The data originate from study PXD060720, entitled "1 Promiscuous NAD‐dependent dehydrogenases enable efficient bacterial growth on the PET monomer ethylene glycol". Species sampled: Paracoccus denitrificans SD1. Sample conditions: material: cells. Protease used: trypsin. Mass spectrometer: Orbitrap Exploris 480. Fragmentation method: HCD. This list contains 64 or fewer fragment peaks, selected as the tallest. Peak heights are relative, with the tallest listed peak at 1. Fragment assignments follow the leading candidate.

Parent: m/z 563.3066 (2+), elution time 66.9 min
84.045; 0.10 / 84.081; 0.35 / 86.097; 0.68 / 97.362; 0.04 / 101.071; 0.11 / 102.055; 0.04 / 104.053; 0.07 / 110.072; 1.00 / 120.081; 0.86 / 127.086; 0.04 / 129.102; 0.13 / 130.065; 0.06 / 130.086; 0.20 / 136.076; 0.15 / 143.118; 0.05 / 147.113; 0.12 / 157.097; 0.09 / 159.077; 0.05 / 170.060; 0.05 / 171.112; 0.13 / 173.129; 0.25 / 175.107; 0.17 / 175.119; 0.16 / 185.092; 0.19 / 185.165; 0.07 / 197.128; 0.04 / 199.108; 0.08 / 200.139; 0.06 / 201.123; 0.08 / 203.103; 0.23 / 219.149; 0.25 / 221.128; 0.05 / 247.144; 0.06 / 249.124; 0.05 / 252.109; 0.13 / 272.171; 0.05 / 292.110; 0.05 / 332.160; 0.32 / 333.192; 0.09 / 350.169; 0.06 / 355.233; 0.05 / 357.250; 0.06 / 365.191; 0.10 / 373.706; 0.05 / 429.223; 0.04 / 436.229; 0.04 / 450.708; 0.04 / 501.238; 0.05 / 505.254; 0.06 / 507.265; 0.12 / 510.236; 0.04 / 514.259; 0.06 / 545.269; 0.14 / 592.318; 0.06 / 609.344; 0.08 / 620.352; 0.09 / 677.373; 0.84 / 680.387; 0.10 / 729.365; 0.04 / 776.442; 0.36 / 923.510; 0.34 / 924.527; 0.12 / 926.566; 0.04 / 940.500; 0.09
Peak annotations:
175.119: y1
436.229: y3
507.265: y4
620.352: y5
677.373: y6
776.442: y7
923.510: y8
203.103: b2
350.169: b3
185.092: b2-H2O
332.160: b3-H2O
175.107: a2
129.102: int VG-CO
143.118: int GL-CO
157.097: int VG
171.112: int GL
219.149: int FV-CO
221.128: int TF-CO
247.144: int FV
249.124: int TF
86.097: imm L/I
120.081: imm F
Candidates, best first:
  TTFVGLANFR (firm, 99%)
Modifications: none; Formula: C52H80N14O14; Calculated mass: 1124.5978 Da; Mass error: +0.7 ppm; Matched intensity: 54%; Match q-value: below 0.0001; Source protein: sn-glycerol-3-phosphate transport system permease protein UgpA (Pden_4189, A1B9Q9); Taxon: Paracoccus denitrificans; Observed mass: 1124.599 Da; Order taken from the database: N8-F9